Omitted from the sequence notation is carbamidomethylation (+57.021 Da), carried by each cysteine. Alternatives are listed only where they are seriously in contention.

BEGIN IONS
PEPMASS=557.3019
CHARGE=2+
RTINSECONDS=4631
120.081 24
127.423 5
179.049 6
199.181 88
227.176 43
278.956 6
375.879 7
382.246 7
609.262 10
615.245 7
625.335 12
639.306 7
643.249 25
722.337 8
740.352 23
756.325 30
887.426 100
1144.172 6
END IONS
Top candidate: LLFDGDAHLL
Certainty: 0.90
Also possible: -
Mods: none
Formula: C52H80N12O15
Precursor error: +2.4 ppm
Bonds covered: 4 of 9
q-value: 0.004
Organism: Homo sapiens
Termini: one end was not made by the enzyme
Matched peaks: 120.081 (immonium F), 199.181 (a2), 227.176 (b2), 382.246 (y3), 625.335 (y6), 722.337 (y7-H2O), 740.352 (y7), 887.426 (y8)

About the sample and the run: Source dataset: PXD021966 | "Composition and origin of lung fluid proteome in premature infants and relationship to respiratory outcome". Sample from Homo sapiens. Sample conditions: material: tracheal aspirate; clinical group: intubated premature infant with lung injury. Proteolysis: trypsin. The measurements used Q Exactive as the mass spectrometer and HCD for fragmentation.